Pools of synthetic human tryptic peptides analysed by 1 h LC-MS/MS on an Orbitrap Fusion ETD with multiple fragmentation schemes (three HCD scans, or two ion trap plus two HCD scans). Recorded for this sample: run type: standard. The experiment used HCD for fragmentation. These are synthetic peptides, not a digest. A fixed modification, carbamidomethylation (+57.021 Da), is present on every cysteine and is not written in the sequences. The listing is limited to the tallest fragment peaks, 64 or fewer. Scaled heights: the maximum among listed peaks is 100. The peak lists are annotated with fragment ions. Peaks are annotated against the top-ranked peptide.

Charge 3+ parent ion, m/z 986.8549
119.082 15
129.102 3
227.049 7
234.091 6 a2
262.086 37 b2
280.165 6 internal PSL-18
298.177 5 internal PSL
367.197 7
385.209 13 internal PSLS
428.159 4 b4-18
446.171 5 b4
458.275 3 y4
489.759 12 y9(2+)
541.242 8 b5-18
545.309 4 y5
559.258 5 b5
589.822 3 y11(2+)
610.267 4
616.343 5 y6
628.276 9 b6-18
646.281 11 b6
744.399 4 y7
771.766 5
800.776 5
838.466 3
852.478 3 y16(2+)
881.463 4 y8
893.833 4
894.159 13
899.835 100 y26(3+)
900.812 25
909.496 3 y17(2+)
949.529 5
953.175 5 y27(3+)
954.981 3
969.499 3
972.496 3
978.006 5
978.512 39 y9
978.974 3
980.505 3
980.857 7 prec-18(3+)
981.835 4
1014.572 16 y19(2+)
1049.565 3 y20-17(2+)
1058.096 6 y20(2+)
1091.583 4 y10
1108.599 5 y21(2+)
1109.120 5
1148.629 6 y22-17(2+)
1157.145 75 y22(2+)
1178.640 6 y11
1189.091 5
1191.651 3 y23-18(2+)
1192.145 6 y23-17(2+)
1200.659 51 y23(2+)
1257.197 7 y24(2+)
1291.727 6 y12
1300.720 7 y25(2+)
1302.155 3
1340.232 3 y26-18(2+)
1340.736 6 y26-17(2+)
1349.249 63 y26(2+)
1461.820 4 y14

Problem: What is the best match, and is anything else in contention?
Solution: TCPSLSPTSPLNNKGILSLPHQASPVSR - 0.99